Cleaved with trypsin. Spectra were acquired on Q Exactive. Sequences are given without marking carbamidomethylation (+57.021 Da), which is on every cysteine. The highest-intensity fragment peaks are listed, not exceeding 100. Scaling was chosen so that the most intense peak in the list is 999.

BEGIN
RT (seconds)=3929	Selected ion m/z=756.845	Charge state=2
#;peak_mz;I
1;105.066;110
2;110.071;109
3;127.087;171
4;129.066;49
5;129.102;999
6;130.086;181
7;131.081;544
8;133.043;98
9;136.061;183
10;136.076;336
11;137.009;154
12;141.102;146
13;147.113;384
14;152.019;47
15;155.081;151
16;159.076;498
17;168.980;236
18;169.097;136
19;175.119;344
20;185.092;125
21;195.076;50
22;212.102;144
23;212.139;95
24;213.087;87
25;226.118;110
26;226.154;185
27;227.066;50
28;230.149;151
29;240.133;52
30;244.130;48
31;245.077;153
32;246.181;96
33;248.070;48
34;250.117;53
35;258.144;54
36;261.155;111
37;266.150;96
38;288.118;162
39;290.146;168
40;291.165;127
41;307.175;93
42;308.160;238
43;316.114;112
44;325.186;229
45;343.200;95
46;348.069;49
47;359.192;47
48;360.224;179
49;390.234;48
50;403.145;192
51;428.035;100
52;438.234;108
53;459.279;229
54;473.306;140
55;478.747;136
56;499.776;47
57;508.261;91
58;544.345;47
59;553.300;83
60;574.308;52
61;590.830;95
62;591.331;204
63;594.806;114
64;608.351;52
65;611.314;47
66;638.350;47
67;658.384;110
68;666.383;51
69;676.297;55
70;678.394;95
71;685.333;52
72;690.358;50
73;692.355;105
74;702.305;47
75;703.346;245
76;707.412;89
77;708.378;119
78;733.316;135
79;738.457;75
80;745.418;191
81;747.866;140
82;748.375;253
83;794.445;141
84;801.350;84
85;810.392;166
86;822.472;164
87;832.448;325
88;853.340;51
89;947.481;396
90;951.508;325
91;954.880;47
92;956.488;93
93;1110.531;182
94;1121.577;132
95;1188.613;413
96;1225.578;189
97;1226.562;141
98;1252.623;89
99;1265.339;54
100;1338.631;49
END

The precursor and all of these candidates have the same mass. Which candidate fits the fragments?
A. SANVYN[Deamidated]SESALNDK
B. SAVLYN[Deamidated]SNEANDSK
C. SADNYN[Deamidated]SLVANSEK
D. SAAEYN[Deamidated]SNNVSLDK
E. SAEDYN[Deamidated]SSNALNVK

Candidate E. The number of matched b and y ions is 2 for A, 3 for B, 2 for C, 2 for D and 14 for E.

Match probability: 99%
Peak identities: 129.10 y1-H2O, 131.08 a2, 159.08 b2, 947.48 y9, 147.11 y1, 136.08 Imm-Y, 832.45 y8, 403.15 b4, 745.42 y7, 1225.58 y11, 1110.53 y10, 130.09 y1-NH3, 360.22 y3, 288.12 b3, 473.31 y4, 316.11 int. AED, 658.38 y6, 246.18 y2, 343.20 y3-NH3, 544.35 y5